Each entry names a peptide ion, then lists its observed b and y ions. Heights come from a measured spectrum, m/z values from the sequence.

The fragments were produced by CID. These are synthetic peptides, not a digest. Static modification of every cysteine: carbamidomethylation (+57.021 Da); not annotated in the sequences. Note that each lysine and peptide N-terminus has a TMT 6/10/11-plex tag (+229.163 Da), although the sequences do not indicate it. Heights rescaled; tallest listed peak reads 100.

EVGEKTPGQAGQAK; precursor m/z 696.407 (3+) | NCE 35
> (316.700 2) <y4 2+>
> (359.213 35) <b1>
> (376.276 32) <y1>
> (416.248 3) <y6 2+>
> (447.313 36) <y2>
> (458.281 22) <b2>
> (493.285 30) <y8 2+>
> (501.305 46) <b5 2+>
> (515.303 9) <b3>
> (543.809 4) <y9 2+>
> (551.829 100) <b6 2+>
> (575.371 18) <y3>
> (600.355 4) <b7 2+>
> (628.866 30) <b8 2+>
> (632.393 72) <y4>
> (644.345 47) <b4>
> (703.430 43) <y5>
> (722.438 47) <y10 2+>
> (728.414 35) <b10 2+>
> (756.925 34) <b11 2+>
> (786.959 8) <y11 2+>
> (815.470 75) <y12 2+>
> (820.954 34) <b12 2+>
> (831.489 12) <y6>
> (856.473 32) <b13 2+>
> (865.004 78) <y13 2+>
> (888.510 16) <y7>
> (985.563 78) <y8>
> (1001.603 8) <b5>
> (1086.610 12) <y9>
> (1102.651 21) <b6>
> (1199.704 2) <b7>
> (1256.725 2) <b8>
> (1384.784 3) <b9>
> (1572.911 1) <y11>

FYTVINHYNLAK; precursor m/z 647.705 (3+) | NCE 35
> (188.642 1) <y1 2+>
> (337.724 1) <y4 2+>
> (376.276 72) <y1>
> (377.239 22) <b1>
> (419.255 2) <y5 2+>
> (447.313 56) <y2>
> (487.785 21) <y6 2+>
> (540.302 9) <b2>
> (544.806 19) <y7 2+>
> (552.806 94) <b7 2+>
> (560.397 30) <y3>
> (601.348 5) <y8 2+>
> (634.337 39) <b8 2+>
> (641.350 39) <b3>
> (674.440 100) <y4>
> (691.359 8) <b9 2+>
> (740.418 31) <b4>
> (747.901 42) <b10 2+>
> (782.938 75) <y11 2+>
> (837.503 40) <y5>
> (853.502 20) <b5>
> (967.545 38) <b6>
> (974.562 2) <y6>
> (1088.605 2) <y7>
> (1104.604 5) <b7>

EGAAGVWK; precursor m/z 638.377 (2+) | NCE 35
> (359.213 50) <b1>
> (359.726 10) <y4 2+>
> (376.276 76) <y1>
> (395.245 1) <y5 2+>
> (416.234 13) <b2>
> (459.274 13) <y7 2+>
> (487.271 46) <b3>
> (558.308 46) <b4>
> (562.355 81) <y2>
> (615.330 100) <b5>
> (661.423 17) <y3>
> (714.398 73) <b6>
> (718.445 65) <y4>
> (789.482 39) <y5>
> (860.519 14) <y6>
> (900.478 31) <b7>
> (917.541 62) <y7>

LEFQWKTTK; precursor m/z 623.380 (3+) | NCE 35
> (343.254 15) <b1>
> (376.276 25) <y1>
> (468.318 25) <y4 2+>
> (472.297 55) <b2>
> (477.323 25) <y2>
> (561.358 45) <y5 2+>
> (578.371 60) <y3>
> (645.884 75) <b6 2+>
> (696.408 20) <b7 2+>
> (698.921 100) <y7 2+>
> (746.932 15) <b8 2+>
> (747.424 40) <b4>
> (763.443 95) <y8 2+>
> (933.503 10) <b5>
> (935.629 5) <y4>

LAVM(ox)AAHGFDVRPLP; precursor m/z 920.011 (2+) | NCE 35
> (343.254 5) <b1>
> (414.291 10) <b2>
> (482.309 5) <y4>
> (513.360 11) <b3>
> (581.377 100) <y5>
> (590.317 1) <y11 2+>
> (629.826 3) <b10 2+>
> (660.395 5) <b4>
> (679.360 2) <b11 2+>
> (696.404 8) <y6>
> (713.369 1) <y13 2+>
> (731.432 7) <b5>
> (748.888 4) <y14 2+>
> (757.411 20) <b12 2+>
> (802.469 15) <b6>
> (805.937 7) <b13 2+>
> (843.472 2) <y7>
> (862.479 42) <b14 2+>
> (900.494 13) <y8>
> (939.528 6) <b7>
> (996.550 2) <b8>
> (1037.553 17) <y9>
> (1108.590 7) <y10>
> (1143.618 3) <b9>
> (1179.627 8) <y11>
> (1258.645 69) <b10>
> (1326.662 5) <y12>
> (1357.714 3) <b11>
> (1425.731 3) <y13>
> (1496.768 4) <y14>
> (1513.815 1) <b12>

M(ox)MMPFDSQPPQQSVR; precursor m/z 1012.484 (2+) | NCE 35
> (361.219 11) <y3>
> (508.246 6) <b2>
> (639.287 11) <b3>
> (714.389 6) <y6>
> (811.442 56) <y7>
> (939.501 6) <y8>
> (998.435 39) <b6>
> (1026.533 100) <y9>
> (1213.525 22) <b8>
> (1385.681 28) <y12>

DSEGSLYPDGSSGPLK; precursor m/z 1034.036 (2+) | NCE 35
> (345.197 6) <b1>
> (376.276 8) <y1>
> (432.229 3) <b2>
> (543.803 2) <y9 2+>
> (561.272 8) <b3>
> (586.413 7) <y3>
> (618.293 4) <b4>
> (643.434 12) <y4>
> (705.325 14) <b5>
> (730.466 9) <y5>
> (817.498 5) <y6>
> (818.409 37) <b6>
> (874.520 100) <y7>
> (981.473 70) <b7>
> (989.547 7) <y8>
> (1078.525 1) <b8>
> (1086.599 64) <y9>
> (1193.552 60) <b9>
> (1249.663 19) <y10>
> (1250.574 9) <b10>
> (1337.606 1) <b11>
> (1362.747 3) <y11>
> (1424.638 1) <b12>
> (1449.779 3) <y12>
> (1481.659 2) <b13>
> (1506.800 7) <y13>
> (1691.796 5) <b15>
> (1722.875 6) <y15>

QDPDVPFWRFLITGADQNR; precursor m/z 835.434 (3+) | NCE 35
> (358.229 5) <b1>
> (417.220 16) <y3>
> (473.256 48) <b2>
> (570.308 3) <b3>
> (660.306 4) <y6>
> (685.335 63) <b4>
> (685.856 19) <b9 2+>
> (738.889 1) <y12 2+>
> (761.354 5) <y7>
> (784.404 9) <b5>
> (812.423 1) <y13 2+>
> (815.933 4) <b11 2+>
> (860.950 6) <y14 2+>
> (872.475 4) <b12 2+>
> (874.438 4) <y8>
> (910.484 100) <y15 2+>
> (922.998 1) <b13 2+>
> (951.509 1) <b14 2+>
> (987.522 6) <y9>
> (1016.524 82) <y17 2+>
> (1028.525 3) <b7>
> (1044.541 34) <b16 2+>
> (1074.037 3) <y18 2+>
> (1108.571 1) <b17 2+>
> (1134.590 5) <y10>
> (1165.592 4) <b18 2+>

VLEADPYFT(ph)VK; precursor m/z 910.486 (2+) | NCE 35
> (329.239 4) <b1>
> (376.276 17) <y1>
> (442.323 3) <b2>
> (475.344 15) <y2>
> (571.365 10) <b3>
> (589.788 1) <y7 2+>
> (625.307 2) <y8 2+>
> (642.402 8) <b4>
> (656.358 1) <y3>
> (746.370 4) <y10 2+>
> (757.429 100) <b5>
> (803.427 2) <y4>
> (854.482 8) <b6>
> (966.490 28) <y5>
> (1017.545 4) <b7>
> (1063.543 39) <y6>
> (1164.614 4) <b8>
> (1178.570 2) <y7>
> (1249.607 5) <y8>
> (1444.696 2) <b10>
> (1491.733 2) <y10>

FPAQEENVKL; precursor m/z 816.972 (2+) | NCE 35
> (377.239 41) <b1>
> (474.291 2) <b2>
> (489.360 21) <y2>
> (545.328 5) <b3>
> (588.428 7) <y3>
> (628.856 10) <y9 2+>
> (673.387 8) <b4>
> (702.471 16) <y4>
> (751.424 39) <b9 2+>
> (802.430 7) <b5>
> (831.514 13) <y5>
> (931.472 9) <b6>
> (960.556 12) <y6>
> (1045.515 8) <b7>
> (1088.615 6) <y7>
> (1144.584 12) <b8>
> (1159.652 5) <y8>
> (1256.705 100) <y9>